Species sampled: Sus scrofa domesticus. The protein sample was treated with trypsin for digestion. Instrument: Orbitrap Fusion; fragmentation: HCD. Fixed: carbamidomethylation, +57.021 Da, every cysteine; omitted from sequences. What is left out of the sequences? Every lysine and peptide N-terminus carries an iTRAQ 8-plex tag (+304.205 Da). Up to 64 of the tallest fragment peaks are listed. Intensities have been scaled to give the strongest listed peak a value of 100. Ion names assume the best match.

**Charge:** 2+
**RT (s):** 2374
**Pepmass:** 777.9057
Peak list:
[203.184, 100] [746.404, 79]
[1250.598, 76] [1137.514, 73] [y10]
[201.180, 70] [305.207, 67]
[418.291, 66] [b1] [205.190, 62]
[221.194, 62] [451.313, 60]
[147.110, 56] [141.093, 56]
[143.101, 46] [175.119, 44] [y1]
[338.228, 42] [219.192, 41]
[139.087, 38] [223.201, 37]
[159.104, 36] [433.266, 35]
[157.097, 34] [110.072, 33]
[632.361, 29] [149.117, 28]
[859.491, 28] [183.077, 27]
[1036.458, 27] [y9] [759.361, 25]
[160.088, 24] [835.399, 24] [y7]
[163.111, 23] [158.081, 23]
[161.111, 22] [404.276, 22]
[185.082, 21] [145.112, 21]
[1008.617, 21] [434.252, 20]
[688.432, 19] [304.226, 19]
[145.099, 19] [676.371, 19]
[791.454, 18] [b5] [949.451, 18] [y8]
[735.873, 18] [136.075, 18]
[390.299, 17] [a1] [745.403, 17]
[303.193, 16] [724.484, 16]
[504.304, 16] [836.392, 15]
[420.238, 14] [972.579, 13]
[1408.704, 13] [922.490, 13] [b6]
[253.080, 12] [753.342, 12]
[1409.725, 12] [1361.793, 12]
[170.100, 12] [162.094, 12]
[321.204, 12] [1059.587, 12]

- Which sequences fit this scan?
  1. ITSNAMINACR | high, 99%

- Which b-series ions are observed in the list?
  b1, b5 and b6.